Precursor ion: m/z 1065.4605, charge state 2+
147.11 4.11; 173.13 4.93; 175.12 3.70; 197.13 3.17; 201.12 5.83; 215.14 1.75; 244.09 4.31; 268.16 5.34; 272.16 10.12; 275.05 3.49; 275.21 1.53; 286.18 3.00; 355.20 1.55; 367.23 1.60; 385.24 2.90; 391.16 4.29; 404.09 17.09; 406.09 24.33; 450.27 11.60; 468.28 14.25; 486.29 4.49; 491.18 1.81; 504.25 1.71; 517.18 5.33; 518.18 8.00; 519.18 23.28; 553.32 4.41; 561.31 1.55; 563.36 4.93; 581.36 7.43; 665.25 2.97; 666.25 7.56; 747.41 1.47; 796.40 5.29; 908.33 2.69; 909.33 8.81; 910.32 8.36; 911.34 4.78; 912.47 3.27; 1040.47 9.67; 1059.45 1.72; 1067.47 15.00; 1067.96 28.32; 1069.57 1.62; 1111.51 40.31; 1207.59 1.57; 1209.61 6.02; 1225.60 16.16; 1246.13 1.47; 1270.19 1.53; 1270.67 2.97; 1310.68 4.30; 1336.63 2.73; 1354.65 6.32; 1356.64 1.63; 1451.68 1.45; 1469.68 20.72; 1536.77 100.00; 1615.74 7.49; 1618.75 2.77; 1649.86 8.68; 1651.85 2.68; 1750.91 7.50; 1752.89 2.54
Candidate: C[+39.9949]MELFNEIAEDQDNYKK (40%); something else (60%)
Peak assignments:
y1	147.11
y2	275.21
b2	275.05
b3	404.09
b4	517.18

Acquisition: The origin of the sample is Nematostella vectensis. The proteins underwent trypsin digestion. Instrument used: Q Exactive. These are deconvoluted peaks, so an ion of higher charge, the precursor included, can appear at its 1+ m/z.